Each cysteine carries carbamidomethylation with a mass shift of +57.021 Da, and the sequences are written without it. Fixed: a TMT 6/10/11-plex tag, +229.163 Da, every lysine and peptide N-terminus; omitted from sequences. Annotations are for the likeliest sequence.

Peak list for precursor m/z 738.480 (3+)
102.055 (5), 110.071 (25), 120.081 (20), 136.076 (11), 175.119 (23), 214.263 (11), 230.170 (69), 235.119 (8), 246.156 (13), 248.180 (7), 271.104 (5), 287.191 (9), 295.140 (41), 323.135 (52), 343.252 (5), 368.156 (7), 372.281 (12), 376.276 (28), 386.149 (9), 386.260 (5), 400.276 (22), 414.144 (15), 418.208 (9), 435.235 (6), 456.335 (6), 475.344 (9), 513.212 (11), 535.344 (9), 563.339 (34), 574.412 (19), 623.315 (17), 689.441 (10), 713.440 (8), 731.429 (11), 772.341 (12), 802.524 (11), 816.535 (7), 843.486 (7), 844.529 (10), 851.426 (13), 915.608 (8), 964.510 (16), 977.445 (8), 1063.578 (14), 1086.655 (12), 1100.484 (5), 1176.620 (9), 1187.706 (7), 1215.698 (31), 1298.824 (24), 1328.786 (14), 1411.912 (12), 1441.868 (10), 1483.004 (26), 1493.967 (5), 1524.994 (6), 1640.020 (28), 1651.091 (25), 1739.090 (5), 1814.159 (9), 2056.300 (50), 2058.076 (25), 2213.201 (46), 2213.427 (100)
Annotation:
2213.427 → prec
230.170 → cleaved tag
563.339 → b3
1640.020 → b11
376.276 → y1
1483.004 → y9
1651.091 → y11
1298.824 → b8
400.276 → b2
574.412 → y3
372.281 → a2
1411.912 → b9
802.524 → y5
731.429 → b5
136.076 → imm Y
689.441 → y4
287.191 → b1
1814.159 → y12
535.344 → a3
475.344 → y2
915.608 → y6
1524.994 → b10
1739.090 → b12
Shortlist: {"GLYPAPLKIIDVVK": "99%"}
Formula: C98[13C]12H184N19[15N]3O24 | Calculated monoisotopic mass: 2212.4167 Da | Share of listed intensity explained: 45% | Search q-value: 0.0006 | Protein's organism: Homo sapiens | Order taken from the database: P4-A5, P6-K8

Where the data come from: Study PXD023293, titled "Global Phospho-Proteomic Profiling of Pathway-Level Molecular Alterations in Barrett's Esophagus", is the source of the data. The sample was obtained from Homo sapiens. Experimental condition: material: esophageal biopsy; multiplexed: Barrett's esophagus, paired adjacent normal and non-Barrett's control biopsies. Enzyme used for proteolysis: trypsin. What were the spectra measured on? Q Exactive HF-X. The peak lists were processed by MaxQuant, which moves fragments of known charge to their 1+ m/z.